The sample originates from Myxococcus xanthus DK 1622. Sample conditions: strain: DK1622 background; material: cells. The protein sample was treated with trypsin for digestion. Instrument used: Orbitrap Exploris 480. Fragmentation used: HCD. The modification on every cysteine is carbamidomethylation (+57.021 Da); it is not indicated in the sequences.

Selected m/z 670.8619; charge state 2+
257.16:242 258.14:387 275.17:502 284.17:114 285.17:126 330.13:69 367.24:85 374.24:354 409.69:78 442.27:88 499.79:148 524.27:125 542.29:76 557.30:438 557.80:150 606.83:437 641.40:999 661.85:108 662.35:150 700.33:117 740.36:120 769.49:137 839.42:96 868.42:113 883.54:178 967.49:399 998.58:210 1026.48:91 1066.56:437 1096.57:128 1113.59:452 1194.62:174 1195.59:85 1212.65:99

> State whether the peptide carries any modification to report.
None.

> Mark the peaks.
275.17 [y2+ +QK]; 374.24 [y3+ +V]; 641.40 [y6+ +PAV]; 769.49 [y7+ +K]; 883.54 [y8+ +N]; 442.27 [y8++]; 998.58 [y9+ +D]; 499.79 [y9++]; 1113.59 [y10+ +D]; 557.30 [y10++]; 606.83 [y11++ +V]; 700.33 [b7+]; 868.42 [b9+ +PA]; 967.49 [b10+ +V]; 1066.56 [b11+ +V]; 1194.62 [b12+ +Q]; 257.16 [y2-H2O+]; 258.14 [y2-NH3+]; 1096.57 [y10-NH3+]; 662.35 [prec-NH3++]; 330.13 [int. VDD]

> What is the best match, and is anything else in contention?
GAVDDNKPAVVQK
Posterior probability: 0.99

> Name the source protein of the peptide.
Tetratricopeptide repeat protein (MXAN_4870, Q1D2U5), residues 835 to 847.

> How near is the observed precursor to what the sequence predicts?
Error in ppm: -0.2 (calculated m/z 670.8621).

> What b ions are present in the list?
b7, b9, b10, b11 and b12.

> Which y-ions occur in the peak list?
y2, y3, y6, y7, y8, y9, y10 and y11.